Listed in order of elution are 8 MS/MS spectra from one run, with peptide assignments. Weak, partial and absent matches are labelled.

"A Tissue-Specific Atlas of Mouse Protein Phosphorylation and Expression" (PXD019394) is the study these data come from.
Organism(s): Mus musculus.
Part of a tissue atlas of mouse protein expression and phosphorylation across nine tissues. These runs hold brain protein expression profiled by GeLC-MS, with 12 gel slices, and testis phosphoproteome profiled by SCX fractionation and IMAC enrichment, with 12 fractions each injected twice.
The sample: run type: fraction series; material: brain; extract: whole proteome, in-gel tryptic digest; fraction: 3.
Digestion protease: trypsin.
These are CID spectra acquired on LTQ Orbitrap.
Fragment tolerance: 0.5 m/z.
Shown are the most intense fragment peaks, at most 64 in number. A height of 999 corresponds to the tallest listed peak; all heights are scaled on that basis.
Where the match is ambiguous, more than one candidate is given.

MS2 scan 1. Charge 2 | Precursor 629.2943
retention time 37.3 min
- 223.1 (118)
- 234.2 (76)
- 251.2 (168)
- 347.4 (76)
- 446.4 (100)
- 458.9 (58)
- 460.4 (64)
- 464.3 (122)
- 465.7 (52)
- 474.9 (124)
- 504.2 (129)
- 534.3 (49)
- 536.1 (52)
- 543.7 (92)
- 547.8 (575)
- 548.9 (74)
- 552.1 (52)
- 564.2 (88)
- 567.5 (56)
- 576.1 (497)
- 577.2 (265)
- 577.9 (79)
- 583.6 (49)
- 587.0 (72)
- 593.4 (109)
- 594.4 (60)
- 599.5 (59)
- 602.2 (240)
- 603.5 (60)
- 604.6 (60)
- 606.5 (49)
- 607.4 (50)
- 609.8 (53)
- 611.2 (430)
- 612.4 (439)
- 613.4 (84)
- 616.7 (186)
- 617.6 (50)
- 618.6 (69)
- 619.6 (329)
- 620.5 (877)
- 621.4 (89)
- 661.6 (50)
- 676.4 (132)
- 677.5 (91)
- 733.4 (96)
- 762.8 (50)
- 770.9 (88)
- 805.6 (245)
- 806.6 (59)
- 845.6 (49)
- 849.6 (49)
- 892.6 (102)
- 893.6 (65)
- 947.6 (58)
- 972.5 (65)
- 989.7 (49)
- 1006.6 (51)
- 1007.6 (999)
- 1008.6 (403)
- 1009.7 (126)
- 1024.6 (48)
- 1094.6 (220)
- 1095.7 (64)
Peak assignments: 223.1 a2 | 251.2 b2 | 347.4 y3 | 460.4 y4 | 547.8 y10^2 | 564.2 b5-H2O | 620.5 parent-H2O^2 | 676.4 y6 | 805.6 y7 | 806.6 y7 iso1 | 892.6 y8 | 893.6 y8 iso1 | 989.7 y9-H2O | 1006.6 b9-H2O | 1007.6 y9 | 1008.6 y9 iso1 | 1024.6 b9 | 1094.6 y10 | 1095.7 y10 iso1
Call: YSN[Deamidated]SEESLLSK
Match confidence: secure, 99%
Share of listed intensity explained: 46%; Order not shown by the fragments: E6-S7, S10-K11

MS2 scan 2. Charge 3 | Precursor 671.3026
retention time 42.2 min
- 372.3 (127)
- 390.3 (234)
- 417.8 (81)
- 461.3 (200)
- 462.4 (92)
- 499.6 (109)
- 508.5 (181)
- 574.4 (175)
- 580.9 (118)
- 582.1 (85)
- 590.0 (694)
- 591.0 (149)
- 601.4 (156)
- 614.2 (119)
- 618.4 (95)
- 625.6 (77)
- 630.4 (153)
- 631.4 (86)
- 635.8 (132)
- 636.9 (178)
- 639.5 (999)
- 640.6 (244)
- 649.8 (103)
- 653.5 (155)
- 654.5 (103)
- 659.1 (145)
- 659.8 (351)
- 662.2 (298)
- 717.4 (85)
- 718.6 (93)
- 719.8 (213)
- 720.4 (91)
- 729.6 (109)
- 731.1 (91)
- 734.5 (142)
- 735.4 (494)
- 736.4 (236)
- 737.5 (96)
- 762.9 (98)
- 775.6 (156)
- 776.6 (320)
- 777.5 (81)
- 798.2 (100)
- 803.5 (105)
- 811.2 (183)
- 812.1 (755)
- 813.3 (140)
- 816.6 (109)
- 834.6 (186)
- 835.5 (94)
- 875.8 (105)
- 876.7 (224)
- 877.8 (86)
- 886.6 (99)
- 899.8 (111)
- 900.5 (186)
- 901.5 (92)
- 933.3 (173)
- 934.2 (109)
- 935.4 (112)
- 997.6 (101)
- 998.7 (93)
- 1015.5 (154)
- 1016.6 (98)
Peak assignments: 508.5 b9^2 | 590.0 b10^2 | 639.5 b11^2 | 735.4 y6 | 736.4 y6 iso1 | 834.6 y7 | 835.5 y7 iso1 | 886.6 b8 | 997.6 y8 | 1015.5 b9 | 1016.6 b9 iso1
Call: NVDKNDEAEYVC[Carbamidomethyl]IAEN[Deamidated]K
Match confidence: uncertain, 60%
Close rivals: something unlisted (uncertain, 40%)

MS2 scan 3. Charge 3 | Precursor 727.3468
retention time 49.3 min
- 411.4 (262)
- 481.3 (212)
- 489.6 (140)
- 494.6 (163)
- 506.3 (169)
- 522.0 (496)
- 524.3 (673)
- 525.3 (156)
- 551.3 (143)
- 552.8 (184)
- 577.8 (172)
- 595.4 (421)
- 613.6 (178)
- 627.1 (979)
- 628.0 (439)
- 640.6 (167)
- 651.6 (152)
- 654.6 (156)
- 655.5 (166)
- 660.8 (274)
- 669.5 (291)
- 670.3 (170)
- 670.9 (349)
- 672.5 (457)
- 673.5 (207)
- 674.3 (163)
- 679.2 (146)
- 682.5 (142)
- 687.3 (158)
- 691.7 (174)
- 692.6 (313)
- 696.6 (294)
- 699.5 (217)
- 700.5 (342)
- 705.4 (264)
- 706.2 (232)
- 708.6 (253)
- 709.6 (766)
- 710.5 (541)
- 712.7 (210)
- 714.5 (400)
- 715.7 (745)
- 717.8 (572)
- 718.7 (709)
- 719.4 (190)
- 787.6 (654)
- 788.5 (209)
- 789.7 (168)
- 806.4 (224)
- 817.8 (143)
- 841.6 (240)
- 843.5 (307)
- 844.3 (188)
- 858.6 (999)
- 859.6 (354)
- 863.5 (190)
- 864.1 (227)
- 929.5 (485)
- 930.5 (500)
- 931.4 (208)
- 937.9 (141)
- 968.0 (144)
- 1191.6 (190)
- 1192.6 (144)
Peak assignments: 524.3 b12-H2O^2 | 551.3 y5 | 669.5 b15^2 | 714.5 y6 | 806.4 b9 | 843.5 y7 | 930.5 y8 | 931.4 y8 iso1
Call: APN[Deamidated]GPSPIATASGQSEYGFAEK
Match confidence: favoured, 65%
Close rivals: APNGPSPIATASGQSEYGFAEK at M+1 (outside chance, 5%); something unlisted (outside chance, 30%)

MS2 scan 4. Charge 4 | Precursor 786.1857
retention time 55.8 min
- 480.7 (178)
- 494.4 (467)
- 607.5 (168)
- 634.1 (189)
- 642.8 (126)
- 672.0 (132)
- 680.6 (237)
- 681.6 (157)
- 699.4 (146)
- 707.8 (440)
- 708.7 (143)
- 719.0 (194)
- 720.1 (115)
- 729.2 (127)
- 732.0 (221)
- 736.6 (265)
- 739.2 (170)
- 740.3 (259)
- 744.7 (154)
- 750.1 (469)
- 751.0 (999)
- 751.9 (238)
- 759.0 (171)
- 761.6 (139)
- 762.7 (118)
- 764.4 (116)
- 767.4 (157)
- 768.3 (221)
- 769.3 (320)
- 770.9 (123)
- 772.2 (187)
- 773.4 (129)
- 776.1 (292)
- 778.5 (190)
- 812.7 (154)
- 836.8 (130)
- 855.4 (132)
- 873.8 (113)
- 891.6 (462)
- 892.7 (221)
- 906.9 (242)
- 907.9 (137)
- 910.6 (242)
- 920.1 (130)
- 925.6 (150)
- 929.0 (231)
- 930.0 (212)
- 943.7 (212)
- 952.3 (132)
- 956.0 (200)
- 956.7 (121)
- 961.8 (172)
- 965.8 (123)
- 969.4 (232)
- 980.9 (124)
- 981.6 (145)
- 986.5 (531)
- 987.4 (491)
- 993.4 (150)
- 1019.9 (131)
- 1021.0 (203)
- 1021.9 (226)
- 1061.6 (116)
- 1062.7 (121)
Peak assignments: 494.4 y4 | 751.0 b19^3 | 761.6 b7-H2O or y7-NH3 | 772.2 y13^2 | 778.5 y7 | 891.6 y8 | 892.7 y8 iso1 | 929.0 b16^2 | 986.5 y25^3 | 1061.6 b18^2
Call: ALEVIRPAHILQEKEEQHQLAVNAYLK at M+1
Match confidence: probable, 85%
Close rivals: something unlisted (outside chance, 15%)
Share of listed intensity explained: 26%; Order not shown by the fragments: A1-L2, E3-K14, Q17-H18, A21-N23, A24-K27

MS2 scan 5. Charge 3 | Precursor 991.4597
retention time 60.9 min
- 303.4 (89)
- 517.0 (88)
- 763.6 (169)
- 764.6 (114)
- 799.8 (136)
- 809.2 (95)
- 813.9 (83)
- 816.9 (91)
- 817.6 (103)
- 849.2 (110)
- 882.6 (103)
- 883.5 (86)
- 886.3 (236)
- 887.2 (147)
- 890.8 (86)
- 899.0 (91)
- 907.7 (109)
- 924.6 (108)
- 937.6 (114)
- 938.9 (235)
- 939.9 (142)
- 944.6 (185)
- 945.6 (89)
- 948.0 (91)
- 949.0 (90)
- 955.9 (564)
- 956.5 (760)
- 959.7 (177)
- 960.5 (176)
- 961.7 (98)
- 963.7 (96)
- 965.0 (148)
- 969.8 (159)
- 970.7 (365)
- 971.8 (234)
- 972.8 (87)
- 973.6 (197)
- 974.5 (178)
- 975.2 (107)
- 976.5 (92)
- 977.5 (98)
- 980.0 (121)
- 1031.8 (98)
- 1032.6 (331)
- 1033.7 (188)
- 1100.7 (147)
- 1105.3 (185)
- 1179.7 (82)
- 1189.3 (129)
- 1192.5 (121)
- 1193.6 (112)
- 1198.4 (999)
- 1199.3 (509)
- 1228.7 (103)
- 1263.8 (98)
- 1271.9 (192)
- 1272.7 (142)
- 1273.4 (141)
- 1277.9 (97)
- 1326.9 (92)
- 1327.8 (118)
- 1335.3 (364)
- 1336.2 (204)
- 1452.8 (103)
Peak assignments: 303.4 y2 | 763.6 y6 | 817.6 b14^2 | 886.3 y22^3 | 890.8 b15^2 or b23^3 | 924.6 y23^3 | 963.7 y16^2 | 970.7 b16^2 | 1032.6 y9 | 1033.7 y9 iso1 | 1100.7 y18^2 | 1105.3 b19^2 | 1192.5 y10 | 1193.6 y10 iso1 | 1198.4 y20^2 | 1228.7 b21^2 | 1335.3 b23^2
Call: SNDLFPVHHLDNN[Deamidated]EFC[Carbamidomethyl]PGDFVVDKR
Match confidence: uncertain, 45%
Close rivals: SNDLFPVHHLDN[Deamidated]NEFC[Carbamidomethyl]PGDFVVDKR (outside chance, 35%); SN[Deamidated]DLFPVHHLDNNEFC[Carbamidomethyl]PGDFVVDKR (outside chance, 5%)

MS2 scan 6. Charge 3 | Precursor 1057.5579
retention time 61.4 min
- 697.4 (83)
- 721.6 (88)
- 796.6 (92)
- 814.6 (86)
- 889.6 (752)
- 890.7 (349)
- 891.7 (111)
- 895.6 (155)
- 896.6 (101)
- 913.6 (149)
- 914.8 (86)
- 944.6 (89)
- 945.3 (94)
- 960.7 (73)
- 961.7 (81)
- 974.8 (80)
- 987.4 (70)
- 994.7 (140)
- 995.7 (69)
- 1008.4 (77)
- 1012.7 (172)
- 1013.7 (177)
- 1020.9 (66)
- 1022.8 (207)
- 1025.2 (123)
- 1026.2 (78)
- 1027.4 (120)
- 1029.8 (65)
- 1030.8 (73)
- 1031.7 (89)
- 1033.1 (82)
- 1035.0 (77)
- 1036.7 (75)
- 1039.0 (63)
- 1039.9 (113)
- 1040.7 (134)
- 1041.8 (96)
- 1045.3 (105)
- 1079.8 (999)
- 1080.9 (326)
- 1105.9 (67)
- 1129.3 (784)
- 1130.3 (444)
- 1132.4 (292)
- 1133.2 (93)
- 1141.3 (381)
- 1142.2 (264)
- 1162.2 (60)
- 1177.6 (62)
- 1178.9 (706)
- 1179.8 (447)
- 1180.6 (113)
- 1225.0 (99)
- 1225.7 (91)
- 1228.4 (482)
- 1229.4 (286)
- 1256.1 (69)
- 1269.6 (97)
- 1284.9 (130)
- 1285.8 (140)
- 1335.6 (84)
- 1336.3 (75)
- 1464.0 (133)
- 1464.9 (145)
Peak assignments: 697.4 b6-H2O | 721.6 y7 | 796.6 b7-H2O | 814.6 b7 | 889.6 y9 | 890.7 y9 iso1 | 895.6 b8-H2O or y19-H2O^2 | 913.6 b8 | 914.8 b8 iso1 | 960.7 y10 | 994.7 b9-H2O | 995.7 b9-H2O iso1 | 1012.7 b9 | 1079.8 y22^2 | 1105.9 b21^2 | 1129.3 y23^2 | 1132.4 b22-H2O^2 | 1141.3 b22^2 | 1178.9 y24^2 | 1228.4 y25^2 | 1284.9 y26^2 | 1335.6 y27^2 | 1464.0 b29^2
Call: EEELTLVVVPRPEGVGTESSTAPAPSPPVPK at M+1
Match confidence: outside chance, 35%
Close rivals: something unlisted (favoured, 65%)

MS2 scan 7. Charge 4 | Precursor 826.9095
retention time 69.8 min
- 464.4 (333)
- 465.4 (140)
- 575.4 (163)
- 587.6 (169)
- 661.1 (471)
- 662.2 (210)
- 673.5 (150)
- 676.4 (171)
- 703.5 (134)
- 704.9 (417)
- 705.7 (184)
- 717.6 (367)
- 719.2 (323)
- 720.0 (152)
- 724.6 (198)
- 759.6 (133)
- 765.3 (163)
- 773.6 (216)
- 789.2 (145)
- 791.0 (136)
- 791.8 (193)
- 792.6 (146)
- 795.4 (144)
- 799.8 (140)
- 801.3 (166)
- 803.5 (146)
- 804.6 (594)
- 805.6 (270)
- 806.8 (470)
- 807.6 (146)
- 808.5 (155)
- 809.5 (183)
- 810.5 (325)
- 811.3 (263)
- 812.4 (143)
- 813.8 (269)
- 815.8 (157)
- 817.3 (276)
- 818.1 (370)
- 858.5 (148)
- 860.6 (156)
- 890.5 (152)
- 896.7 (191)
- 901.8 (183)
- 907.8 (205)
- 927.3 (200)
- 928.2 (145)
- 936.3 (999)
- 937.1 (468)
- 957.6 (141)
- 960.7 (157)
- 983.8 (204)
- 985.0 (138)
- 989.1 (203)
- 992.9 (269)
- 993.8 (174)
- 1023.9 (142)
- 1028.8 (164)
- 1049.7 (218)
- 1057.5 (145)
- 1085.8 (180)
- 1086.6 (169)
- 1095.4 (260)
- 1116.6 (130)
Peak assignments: 661.1 b11^2 | 717.6 b12^2 | 936.3 y16^2 | 1116.6 b9
Call: RGIQYLQEQGM[Oxidation]LGTTPEDIAQFLHQEER at M+1
Match confidence: favoured, 65%
Close rivals: RGIQYLQEQGM[Oxidation]LGTTPEDIAQFLHQ[Deamidated]EER (outside chance, 5%); something unlisted (outside chance, 30%)

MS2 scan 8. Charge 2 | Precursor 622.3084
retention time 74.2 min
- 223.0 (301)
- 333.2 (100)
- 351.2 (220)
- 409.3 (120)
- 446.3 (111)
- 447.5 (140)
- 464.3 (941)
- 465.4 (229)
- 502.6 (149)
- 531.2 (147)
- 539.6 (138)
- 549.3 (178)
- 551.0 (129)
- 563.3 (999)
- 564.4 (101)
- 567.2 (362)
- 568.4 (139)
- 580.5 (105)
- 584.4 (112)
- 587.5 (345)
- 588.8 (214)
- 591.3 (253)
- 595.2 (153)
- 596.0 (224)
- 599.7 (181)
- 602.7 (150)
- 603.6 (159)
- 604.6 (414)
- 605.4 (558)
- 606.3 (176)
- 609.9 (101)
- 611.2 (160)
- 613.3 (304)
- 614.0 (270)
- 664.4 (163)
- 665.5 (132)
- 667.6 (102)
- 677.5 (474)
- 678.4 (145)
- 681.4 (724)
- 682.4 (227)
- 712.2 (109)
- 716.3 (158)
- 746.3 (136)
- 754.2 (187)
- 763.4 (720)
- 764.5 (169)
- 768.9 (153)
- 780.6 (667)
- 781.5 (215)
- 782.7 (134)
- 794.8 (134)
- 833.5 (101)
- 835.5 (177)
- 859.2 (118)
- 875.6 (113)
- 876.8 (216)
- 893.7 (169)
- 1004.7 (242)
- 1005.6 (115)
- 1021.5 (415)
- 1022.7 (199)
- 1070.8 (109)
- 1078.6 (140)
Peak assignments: 223.0 y2 | 333.2 y3-H2O | 351.2 y3 | 409.3 b3 | 446.3 y4-H2O | 464.3 y4 | 465.4 y4 iso1 | 549.3 b5-H2O | 563.3 y5 | 564.4 y5 iso1 | 567.2 b5 | 568.4 b5 iso1 | 613.3 parent-H2O^2 | 664.4 b6-NH3 | 677.5 y6 | 678.4 y6 iso1 | 681.4 b6 | 682.4 b6 iso1 | 763.4 b7-NH3 | 764.5 b7-NH3 iso1 | 780.6 b7 | 781.5 b7 iso1 | 835.5 y8 | 893.7 b8 | 1021.5 b9 | 1022.7 b9 iso1 | 1078.6 b10
Call: FFNSANVLQGF
Match confidence: secure, 99%
Share of listed intensity explained: 57%; Order not shown by the fragments: F1-N3, S4-A5